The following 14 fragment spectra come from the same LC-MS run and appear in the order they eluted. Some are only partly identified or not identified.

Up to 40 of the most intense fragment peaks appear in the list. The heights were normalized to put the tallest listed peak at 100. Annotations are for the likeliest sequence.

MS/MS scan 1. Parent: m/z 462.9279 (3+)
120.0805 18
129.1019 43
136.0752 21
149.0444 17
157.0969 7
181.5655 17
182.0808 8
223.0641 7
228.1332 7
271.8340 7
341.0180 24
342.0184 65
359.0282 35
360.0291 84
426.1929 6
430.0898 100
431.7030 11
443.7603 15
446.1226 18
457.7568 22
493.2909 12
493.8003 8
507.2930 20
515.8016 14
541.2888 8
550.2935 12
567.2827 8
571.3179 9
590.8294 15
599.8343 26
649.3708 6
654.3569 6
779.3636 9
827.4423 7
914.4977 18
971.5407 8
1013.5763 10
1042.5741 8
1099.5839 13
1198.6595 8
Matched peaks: 157.0969 b2 +VG | 914.4977 b9 | 457.7568 b9²⁺ | 1013.5763 b10 +V | 507.2930 b10²⁺ | 571.3179 b11²⁺ +Q | 1198.6595 b12 +G | 599.8343 b12²⁺ | 649.3708 b13²⁺ +V | 228.1332 b5-H2O²⁺ | 590.8294 b12-H2O²⁺ | 129.1019 a2
Match: VGSKTREGVVQGVA
Confidence: probable

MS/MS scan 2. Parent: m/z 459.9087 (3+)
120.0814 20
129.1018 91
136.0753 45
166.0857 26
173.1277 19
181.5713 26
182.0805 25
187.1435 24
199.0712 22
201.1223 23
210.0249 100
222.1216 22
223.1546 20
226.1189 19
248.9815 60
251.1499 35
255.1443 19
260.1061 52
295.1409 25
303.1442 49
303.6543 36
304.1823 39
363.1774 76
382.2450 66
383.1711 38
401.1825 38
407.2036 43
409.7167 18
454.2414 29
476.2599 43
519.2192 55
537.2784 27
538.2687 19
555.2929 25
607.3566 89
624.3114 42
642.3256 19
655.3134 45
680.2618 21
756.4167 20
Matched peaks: 382.2450 y3 +HLL | 607.3566 y5 +PQ | 304.1823 y5²⁺ | 454.2414 b4 | 555.2929 b5 +T | 642.3256 b6 +S | 226.1189 b2-NH3 | 537.2784 b5-H2O | 624.3114 b6-H2O | 363.1774 internal-PQH | 476.2599 internal-PQHL
Match: KNPNTSEPQHLL
Confidence: probable

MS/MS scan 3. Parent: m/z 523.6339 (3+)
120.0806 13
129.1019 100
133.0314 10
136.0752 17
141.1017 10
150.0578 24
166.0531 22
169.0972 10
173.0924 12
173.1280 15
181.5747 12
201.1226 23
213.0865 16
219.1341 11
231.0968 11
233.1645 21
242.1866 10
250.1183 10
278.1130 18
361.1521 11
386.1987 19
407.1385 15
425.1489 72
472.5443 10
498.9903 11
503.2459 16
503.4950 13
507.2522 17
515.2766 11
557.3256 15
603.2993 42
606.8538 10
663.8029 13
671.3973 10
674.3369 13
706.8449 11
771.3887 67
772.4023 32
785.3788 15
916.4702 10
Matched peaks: 603.2993 y5 | 674.3369 y6 +A | 771.3887 y7 +P | 386.1987 y7²⁺ | 557.3256 b5 | 129.1019 y1-H2O | 201.1226 a2
Match: DLKVTIKPAPETEK
Confidence: probable

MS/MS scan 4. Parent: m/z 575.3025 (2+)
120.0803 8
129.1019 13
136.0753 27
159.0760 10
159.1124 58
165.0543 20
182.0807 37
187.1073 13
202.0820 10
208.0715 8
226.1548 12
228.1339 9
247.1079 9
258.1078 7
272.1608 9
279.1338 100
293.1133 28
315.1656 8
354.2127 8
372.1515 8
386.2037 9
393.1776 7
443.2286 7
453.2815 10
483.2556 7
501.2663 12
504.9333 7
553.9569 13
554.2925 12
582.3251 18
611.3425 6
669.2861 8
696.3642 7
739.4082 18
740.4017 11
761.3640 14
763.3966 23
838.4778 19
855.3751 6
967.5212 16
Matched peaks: 182.0807 y1 +Y | 763.3966 y6 | 159.0760 b2 +TG | 272.1608 b3 +L | 386.2037 b4 +N | 483.2556 b5 +P | 739.4082 b7 +KQ | 838.4778 b8 +V | 967.5212 b9 +E | 293.1133 y2-H2O | 354.2127 internal-PKQ | 453.2815 internal-LNPK | 582.3251 internal-PKQVE | 136.0753 Imm-Y
Match: TGLNPKQVEY selected as M+1
Confidence: secure

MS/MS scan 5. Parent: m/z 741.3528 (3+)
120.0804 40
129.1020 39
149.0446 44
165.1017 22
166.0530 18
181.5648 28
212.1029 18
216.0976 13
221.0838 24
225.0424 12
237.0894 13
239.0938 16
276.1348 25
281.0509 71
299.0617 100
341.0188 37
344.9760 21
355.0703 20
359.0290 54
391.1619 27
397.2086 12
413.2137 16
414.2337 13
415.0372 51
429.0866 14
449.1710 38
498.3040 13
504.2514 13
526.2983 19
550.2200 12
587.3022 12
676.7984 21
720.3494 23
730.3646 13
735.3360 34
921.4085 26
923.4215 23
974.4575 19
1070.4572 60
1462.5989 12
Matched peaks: 166.0530 y1 +M[+15.9949] | 237.0894 y2 +A | 449.1710 y4 +PD | 550.2200 y5 +T | 735.3360 y7 +GK | 921.4085 y8 +W | 1462.5989 y13 | 276.1348 b2 +FQ | 391.1619 b3 +D | 504.2514 b4 +I | 120.0804 Imm-F
Match: FQDIKKPAEDEWGKTPDAM[+15.9949]
Confidence: secure

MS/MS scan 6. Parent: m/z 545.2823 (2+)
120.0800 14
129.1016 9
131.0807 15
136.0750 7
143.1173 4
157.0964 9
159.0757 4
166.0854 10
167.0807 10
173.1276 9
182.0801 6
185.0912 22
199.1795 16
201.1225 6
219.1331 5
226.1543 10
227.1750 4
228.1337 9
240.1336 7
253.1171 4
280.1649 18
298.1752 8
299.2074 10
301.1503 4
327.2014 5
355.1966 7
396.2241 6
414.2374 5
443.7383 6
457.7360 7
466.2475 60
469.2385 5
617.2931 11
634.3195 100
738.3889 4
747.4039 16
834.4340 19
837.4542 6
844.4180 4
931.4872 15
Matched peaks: 166.0854 y1 +F | 634.3195 y5 | 747.4039 y6 +I | 834.4340 y7 +S | 931.4872 y8 +P | 466.2475 y8²⁺ | 159.0757 b2 +SA | 617.2931 y5-NH3 | 457.7360 y8-NH3²⁺ | 131.0807 a2 | 228.1337 a3 | 157.0964 internal-PS-CO | 167.0807 internal-PS-H2O | 173.1276 internal-SI-CO | 185.0912 internal-PS | 201.1225 internal-SI | 226.1543 internal-PK | 280.1649 internal-PSI-H2O | 298.1752 internal-PSI | 355.1966 internal-PKE | 469.2385 internal-PKEN | 120.0800 Imm-F
Match: SAPSIPKENF
Confidence: secure

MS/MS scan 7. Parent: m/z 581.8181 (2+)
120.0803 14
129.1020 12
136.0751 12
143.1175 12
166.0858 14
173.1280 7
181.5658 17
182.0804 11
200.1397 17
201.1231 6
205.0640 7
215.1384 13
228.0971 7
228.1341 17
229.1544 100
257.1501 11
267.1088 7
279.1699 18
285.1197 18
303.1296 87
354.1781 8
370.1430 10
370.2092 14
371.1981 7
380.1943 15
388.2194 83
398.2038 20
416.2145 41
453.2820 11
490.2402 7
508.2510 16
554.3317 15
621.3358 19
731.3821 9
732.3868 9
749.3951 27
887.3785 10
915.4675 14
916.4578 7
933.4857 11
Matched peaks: 229.1544 y2 +PL | 371.1981 b3 +EIQ | 508.2510 b4 +H | 621.3358 b5 +I | 749.3951 b6 +Q | 933.4857 b8 +PS | 490.2402 b4-H2O | 731.3821 b6-H2O | 915.4675 b8-H2O | 916.4578 b8-NH3 | 215.1384 a2 | 732.3868 b6-H2O M+1
Match: EIQHIQPSPL selected as M+1
Confidence: secure

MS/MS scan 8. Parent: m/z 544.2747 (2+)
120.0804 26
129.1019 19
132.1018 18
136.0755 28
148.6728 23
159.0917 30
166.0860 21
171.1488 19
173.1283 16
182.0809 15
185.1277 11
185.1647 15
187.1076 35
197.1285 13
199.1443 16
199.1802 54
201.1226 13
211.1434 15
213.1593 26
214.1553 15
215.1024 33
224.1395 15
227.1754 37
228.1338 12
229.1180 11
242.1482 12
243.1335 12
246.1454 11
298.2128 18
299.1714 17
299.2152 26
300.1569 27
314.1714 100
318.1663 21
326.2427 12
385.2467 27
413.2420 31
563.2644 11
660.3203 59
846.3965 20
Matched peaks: 563.2644 y5 | 660.3203 y6 +P | 846.3965 y7 +W | 242.1482 b2 +QL | 129.1019 y1-H2O | 224.1395 b2-H2O | 214.1553 a2 | 159.0917 Imm-W
Match: QLWPSDVDK
Confidence: probable

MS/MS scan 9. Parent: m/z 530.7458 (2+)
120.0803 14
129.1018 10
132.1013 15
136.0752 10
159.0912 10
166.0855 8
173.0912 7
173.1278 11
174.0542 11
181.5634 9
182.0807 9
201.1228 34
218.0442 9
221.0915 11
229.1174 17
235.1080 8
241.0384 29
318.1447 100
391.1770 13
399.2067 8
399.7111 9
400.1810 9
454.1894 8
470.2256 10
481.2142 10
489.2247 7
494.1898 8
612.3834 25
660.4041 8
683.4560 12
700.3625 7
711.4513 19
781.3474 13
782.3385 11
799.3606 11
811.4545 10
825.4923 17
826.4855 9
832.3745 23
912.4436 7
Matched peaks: 166.0855 y1 +F | 489.2247 y3 +HW | 832.3745 y6 +TQN | 481.2142 y7²⁺ +E | 229.1174 b2 +VE | 201.1228 a2 | 120.0803 Imm-F | 159.0912 Imm-W
Match: VETQNHWF
Confidence: favoured

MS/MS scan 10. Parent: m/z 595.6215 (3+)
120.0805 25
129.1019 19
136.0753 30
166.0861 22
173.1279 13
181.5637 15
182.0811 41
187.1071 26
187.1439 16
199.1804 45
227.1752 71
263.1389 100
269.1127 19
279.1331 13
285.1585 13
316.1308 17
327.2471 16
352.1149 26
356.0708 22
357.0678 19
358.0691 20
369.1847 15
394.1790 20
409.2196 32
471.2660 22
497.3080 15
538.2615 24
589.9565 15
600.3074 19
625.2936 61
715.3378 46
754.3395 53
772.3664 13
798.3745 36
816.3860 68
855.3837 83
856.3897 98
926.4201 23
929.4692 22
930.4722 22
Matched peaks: 182.0811 y1 +Y | 409.2196 y3 +AR | 538.2615 y4 +E | 625.2936 y5 +S | 754.3395 y6 +E | 855.3837 y7 +T | 715.3378 b6 | 816.3860 b7 +T | 929.4692 b8 +L | 798.3745 b7-H2O | 136.0753 Imm-Y | 856.3897 y7 M+1 | 930.4722 b8 M+1
Match: RDSLENTLTESEARY selected as M+1
Confidence: secure

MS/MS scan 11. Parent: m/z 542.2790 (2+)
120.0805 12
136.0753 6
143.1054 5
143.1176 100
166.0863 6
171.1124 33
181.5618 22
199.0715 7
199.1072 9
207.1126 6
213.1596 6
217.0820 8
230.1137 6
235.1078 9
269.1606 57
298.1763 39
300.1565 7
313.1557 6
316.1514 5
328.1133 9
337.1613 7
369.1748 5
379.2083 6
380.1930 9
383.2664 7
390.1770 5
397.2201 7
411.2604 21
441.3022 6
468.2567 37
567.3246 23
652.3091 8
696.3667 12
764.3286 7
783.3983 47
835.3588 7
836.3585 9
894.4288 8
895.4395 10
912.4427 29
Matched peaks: 269.1606 y2 +HL | 397.2201 y3 +Q | 468.2567 y4 +A | 567.3246 y5 +V | 696.3667 y6 +E | 783.3983 y7 +S | 912.4427 y8 +E | 171.1124 b2 +GL | 300.1565 b3 +E | 379.2083 y3-H2O | 380.1930 y3-NH3 | 894.4288 y8-H2O | 369.1748 b4-H2O | 143.1176 a2 | 199.0715 internal-ES-H2O | 217.0820 internal-ES | 316.1514 internal-SEV | 337.1613 internal-AQH | 895.4395 y8-H2O M+1
Match: GLESEVAQHL selected as M+1
Confidence: secure

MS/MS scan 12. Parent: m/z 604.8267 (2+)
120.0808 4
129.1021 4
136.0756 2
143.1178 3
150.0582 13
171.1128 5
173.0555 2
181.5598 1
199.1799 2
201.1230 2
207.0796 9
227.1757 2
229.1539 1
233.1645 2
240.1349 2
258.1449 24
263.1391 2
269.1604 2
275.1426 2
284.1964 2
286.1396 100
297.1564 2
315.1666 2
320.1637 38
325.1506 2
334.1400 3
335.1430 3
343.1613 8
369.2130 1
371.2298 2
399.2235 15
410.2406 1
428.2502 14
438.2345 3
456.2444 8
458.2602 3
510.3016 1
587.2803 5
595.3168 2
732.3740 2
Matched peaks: 171.1128 b2 +LG | 284.1964 b3 +L | 371.2298 b4 +S | 458.2602 b5 +S | 732.3740 y7-H2O | 143.1178 a2 | 595.3168 p-H2O²⁺
Match: LGLSSSIVTTET selected as M+1
Confidence: outside chance
Alternatives: QGAGEAALGIAHL selected as M+1 (outside chance)
More than one sequence is compatible with the scan.

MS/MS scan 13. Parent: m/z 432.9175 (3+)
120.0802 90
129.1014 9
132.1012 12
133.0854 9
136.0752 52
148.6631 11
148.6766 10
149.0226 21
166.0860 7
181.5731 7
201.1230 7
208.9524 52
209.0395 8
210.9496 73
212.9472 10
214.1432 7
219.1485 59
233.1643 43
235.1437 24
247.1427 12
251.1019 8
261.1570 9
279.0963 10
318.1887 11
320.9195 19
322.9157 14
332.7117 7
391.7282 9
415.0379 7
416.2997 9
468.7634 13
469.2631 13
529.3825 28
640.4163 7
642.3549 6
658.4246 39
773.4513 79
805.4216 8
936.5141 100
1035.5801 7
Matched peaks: 132.1012 y1 +L | 416.2997 y3 +RK | 529.3825 y4 +I | 658.4246 y5 +E | 773.4513 y6 +D | 936.5141 y7 +Y | 468.7634 y7²⁺ | 1035.5801 y8 +V | 261.1570 b2 +IF | 640.4163 y5-H2O | 233.1643 a2 | 219.1485 internal-FV-CO | 247.1427 internal-FV | 251.1019 internal-YD-CO | 279.0963 internal-YD | 120.0802 Imm-F | 136.0752 Imm-Y | 469.2631 y7²⁺ M+1
Match: IFVYDEIRKL selected as M+1
Confidence: secure

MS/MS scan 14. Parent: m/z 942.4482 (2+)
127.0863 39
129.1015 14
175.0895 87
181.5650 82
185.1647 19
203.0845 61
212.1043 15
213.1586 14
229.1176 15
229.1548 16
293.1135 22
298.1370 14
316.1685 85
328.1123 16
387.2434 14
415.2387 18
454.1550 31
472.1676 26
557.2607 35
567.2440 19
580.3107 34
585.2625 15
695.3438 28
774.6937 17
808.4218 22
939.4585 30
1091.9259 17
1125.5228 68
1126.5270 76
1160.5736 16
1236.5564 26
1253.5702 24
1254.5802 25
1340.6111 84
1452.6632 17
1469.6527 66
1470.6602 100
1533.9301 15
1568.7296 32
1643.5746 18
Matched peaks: 580.3107 y4 | 695.3438 y5 +D | 808.4218 y6 +I | 939.4585 y7 +M | 1125.5228 y9 +GE | 1253.5702 y10 +Q | 1340.6111 y11 +S | 1469.6527 y12 +E | 1568.7296 y13 +V | 203.0845 b2 +AM | 316.1685 b3 +L | 415.2387 b4 +V | 293.1135 y2-H2O | 1236.5564 y10-NH3 | 175.0895 a2 | 387.2434 a4 | 185.1647 internal-LV-CO | 213.1586 internal-LV | 229.1176 internal-VE | 1126.5270 y9 M+1 | 1254.5802 y10 M+1 | 1470.6602 y12 M+1
Match: AMLVESQGEMIDRIEY
Confidence: secure

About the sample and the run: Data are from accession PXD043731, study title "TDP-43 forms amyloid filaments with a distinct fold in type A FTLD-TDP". The material is from Homo sapiens. Peptides were generated by digestion with chymotrypsin. Fragmentation by HCD; spectra measured on Orbitrap Eclipse.